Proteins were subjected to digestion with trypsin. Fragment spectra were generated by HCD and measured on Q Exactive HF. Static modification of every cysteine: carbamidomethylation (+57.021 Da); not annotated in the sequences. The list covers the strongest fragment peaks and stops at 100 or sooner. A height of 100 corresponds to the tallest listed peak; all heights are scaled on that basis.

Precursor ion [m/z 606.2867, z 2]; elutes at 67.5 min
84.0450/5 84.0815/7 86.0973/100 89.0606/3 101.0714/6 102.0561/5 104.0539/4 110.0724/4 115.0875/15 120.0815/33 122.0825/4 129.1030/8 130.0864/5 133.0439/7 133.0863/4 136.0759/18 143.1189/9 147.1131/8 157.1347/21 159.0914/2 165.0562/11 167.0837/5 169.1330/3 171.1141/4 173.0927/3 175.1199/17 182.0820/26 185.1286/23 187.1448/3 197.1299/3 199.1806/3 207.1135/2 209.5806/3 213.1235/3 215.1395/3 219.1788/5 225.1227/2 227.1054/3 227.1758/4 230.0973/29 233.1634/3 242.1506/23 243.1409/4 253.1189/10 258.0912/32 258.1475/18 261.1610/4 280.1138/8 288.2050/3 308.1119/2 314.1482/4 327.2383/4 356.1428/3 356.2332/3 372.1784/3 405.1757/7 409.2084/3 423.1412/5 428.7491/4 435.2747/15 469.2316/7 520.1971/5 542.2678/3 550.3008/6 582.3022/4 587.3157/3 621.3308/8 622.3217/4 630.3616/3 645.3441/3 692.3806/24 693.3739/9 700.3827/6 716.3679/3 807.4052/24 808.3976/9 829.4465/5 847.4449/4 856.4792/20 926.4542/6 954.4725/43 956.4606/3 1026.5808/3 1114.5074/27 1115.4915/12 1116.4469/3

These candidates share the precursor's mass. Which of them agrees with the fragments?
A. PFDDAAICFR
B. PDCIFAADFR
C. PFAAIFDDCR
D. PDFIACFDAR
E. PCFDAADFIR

E, that is, PCFDAADFIR. Matches among the b and y ions: 2 for A, 2 for B, 2 for C, 2 for D and 9 for E.

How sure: 0.99
Fragment assignments: L/I immonium at 86.0973, y8 at 954.4725, F immonium at 120.0815, b2 at 258.0912, a2 at 230.0973, y9 at 1114.5074, y7 at 807.4052, y6 at 692.3806, y1 at 175.1199, y3 at 435.2747, C(cam) immonium at 133.0439, y8-NH3(2+) at 469.2316, y4 at 550.3008, int. FI at 261.1610, y2 at 288.2050